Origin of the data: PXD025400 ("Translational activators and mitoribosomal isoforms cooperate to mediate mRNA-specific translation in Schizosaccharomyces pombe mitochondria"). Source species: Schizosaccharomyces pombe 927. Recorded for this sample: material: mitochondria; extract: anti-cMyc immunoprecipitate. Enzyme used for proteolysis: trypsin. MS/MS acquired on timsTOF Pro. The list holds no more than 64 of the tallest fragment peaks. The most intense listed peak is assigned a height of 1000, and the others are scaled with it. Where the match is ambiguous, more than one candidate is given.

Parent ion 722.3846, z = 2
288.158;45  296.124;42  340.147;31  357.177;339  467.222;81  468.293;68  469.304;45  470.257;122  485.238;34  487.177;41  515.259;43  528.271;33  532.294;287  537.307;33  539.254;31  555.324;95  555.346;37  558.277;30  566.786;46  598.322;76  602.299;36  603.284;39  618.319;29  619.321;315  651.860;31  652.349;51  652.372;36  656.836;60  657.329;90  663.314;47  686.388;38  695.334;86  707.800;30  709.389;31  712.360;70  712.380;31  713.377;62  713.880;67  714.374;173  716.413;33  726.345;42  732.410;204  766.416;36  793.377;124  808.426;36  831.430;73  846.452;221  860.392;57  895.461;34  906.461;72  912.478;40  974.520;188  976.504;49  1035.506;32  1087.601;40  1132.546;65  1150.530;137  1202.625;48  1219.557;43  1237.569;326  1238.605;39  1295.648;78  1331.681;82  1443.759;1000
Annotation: 1443.759: prec, 357.177: b3, 619.321: y5, 532.294: y4, 846.452: y7, 732.410: y6, 974.520: y8, 470.257: b4, 555.324: y5-CH4SO, 657.329: y11-NH3++, 695.334: b6-NH3, 598.322: b5, 712.360: b6, 468.293: y4-CH4SO, 713.880: prec-NH3++, 713.377: prec-H2O++, 656.836: y11-H2O++, 1202.625: y10, 515.259: y4-NH3, 912.478: b8, 1087.601: y9, 808.426: b7-NH3, 602.299: y5-NH3, 485.238: QDLQ internal, 895.461: b8-NH3, 340.147: b3-NH3
Peptide call: IQDLQNLSPM[Oxidation]LR [high]
Modifications: oxidation on M10 | Precursor mass error: -0.3 ppm | Backbone bonds with an ion: 7 of 11 | Taxon: Schizosaccharomyces pombe